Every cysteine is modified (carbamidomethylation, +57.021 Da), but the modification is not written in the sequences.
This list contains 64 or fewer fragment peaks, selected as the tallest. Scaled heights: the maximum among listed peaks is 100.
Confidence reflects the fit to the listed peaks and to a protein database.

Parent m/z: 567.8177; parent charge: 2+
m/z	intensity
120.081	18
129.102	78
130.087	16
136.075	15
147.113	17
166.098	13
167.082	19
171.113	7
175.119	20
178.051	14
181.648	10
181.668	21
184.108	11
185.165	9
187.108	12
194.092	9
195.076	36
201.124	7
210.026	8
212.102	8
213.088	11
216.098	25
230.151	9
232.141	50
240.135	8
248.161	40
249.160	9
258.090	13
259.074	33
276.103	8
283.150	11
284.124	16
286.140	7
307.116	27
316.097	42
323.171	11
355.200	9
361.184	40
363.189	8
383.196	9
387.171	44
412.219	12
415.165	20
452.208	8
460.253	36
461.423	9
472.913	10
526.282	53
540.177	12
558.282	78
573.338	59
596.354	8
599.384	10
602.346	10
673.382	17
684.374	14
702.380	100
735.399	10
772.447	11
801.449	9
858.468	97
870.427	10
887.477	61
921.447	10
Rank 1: RFQGLAVDTK [good]
Theoretical neutral mass: 1133.6193 Da; Mass error: +1.4 ppm; Taxon: Mycobacterium tuberculosis
Assigned peaks: 147.113 y1, 248.161 y2, 363.189 y3, 602.346 b5, 673.382 b6, 772.447 b7, 887.477 b8, 129.102 y1-H2O, 130.087 y1-NH3, 230.151 y2-H2O, 120.081 imm(F)
Probable co-eluting peptide: QM[Oxidation]GVELVEGR, charge 2, m/z 567.28; its peaks: 175.119 y1, 232.141 y2, 276.103 b2, 361.184 y3, 460.253 y4, 573.338 y5, 702.380 y6, 801.449 y7, 858.468 y8

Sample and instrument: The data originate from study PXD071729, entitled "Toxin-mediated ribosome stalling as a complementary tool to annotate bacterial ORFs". The sample derives from Mycobacterium tuberculosis H37Rv. Digestion enzyme: trypsin. Instrument = Orbitrap Eclipse.